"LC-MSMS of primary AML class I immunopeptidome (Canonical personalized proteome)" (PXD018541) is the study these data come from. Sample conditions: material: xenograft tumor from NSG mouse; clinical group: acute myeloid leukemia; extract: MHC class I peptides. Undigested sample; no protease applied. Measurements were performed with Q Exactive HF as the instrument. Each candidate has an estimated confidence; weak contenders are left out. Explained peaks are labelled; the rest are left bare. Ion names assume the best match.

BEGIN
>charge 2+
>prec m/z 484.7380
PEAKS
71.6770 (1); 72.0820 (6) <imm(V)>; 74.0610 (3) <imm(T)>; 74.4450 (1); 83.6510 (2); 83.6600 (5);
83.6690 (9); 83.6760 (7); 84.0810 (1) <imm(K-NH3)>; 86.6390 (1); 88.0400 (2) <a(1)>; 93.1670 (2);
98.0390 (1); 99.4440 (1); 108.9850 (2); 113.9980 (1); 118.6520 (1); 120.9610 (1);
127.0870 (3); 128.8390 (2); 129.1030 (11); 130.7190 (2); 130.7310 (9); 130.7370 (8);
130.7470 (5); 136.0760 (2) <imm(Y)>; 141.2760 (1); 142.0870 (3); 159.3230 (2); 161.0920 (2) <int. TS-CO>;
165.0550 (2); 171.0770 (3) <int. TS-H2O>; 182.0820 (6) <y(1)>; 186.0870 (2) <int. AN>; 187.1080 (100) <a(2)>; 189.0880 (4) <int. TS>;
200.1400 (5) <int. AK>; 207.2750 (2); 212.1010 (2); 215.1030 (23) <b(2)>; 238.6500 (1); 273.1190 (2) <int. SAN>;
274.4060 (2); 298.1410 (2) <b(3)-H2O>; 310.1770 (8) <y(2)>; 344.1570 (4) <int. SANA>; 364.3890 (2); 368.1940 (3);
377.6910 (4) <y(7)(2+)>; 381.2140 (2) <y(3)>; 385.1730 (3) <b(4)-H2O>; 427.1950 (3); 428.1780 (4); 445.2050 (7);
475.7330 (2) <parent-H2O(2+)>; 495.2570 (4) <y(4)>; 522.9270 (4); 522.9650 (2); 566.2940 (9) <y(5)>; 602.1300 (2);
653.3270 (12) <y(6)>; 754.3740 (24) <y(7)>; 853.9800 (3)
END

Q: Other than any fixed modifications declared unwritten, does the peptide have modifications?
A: No, nothing to report.

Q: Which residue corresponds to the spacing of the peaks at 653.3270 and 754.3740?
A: They sit 101.0470 apart, and that matches threonine (T) (residue mass 101.0477).

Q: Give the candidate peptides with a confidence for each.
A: DVTSANAKY
Estimated probability: 0.99

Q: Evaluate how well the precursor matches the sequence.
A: m/z (calc) = 484.7378; error = +0.4 ppm.

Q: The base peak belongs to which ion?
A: The peak at m/z 187.1080 is the ion a(2), which here means the first 2 residues (DV), charge 1+, minus CO.